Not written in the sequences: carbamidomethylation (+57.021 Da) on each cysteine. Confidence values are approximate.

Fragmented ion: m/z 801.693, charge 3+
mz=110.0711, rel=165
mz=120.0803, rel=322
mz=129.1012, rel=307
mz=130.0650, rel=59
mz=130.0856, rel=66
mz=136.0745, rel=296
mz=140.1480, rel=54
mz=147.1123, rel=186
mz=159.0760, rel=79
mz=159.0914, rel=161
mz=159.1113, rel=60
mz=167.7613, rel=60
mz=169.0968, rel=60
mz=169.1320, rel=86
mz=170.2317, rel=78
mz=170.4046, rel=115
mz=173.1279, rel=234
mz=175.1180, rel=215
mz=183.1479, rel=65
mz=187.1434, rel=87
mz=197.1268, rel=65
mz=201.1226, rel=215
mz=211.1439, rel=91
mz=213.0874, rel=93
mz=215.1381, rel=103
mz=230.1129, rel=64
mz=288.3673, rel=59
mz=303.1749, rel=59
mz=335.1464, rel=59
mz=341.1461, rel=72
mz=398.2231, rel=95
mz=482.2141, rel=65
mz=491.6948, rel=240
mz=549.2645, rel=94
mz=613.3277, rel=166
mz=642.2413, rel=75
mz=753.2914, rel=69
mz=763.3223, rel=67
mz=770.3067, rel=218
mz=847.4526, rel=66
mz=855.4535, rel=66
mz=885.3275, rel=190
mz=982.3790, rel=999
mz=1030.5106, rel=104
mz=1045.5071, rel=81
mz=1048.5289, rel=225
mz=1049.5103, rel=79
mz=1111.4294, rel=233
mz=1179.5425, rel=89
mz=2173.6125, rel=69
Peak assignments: {"y1": 175.1180, "y2": 335.1464, "y3": 482.2141, "y4": 642.2413, "y5": 770.3067, "y6": 885.3275, "y7": 982.3790, "y7^2": 491.6948, "y8": 1111.4294, "b2": 211.1439, "b8": 847.4526, "b10": 1048.5289, "b11": 1179.5425, "y5-NH3": 753.2914, "b10-H2O": 1030.5106, "a2": 183.1479, "internal LS-CO": 173.1279, "internal LS": 201.1226, "internal PD": 213.0874, "internal PDQ": 341.1461, "F immonium": 120.0803, "Y immonium": 136.0745}
Proposed peptide: LPLSSVSYSNMIEPDQCFCR
Confidence in the match: firm, 99%
Alternatives: none found
Monoisotopic mass: 2402.0705 Da
Bond coverage: 12 of 19
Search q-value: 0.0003
Neutral mass: 2402.057 Da

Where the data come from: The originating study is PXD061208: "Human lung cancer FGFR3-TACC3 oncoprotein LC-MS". The sample material stems from Homo sapiens. Sample conditions: strain: A549; material: cell lysate immunoprecipitate; extract: anti-FLAG immunoprecipitation. Protease used: trypsin. Instrument = Orbitrap Exploris 480; fragmentation = HCD.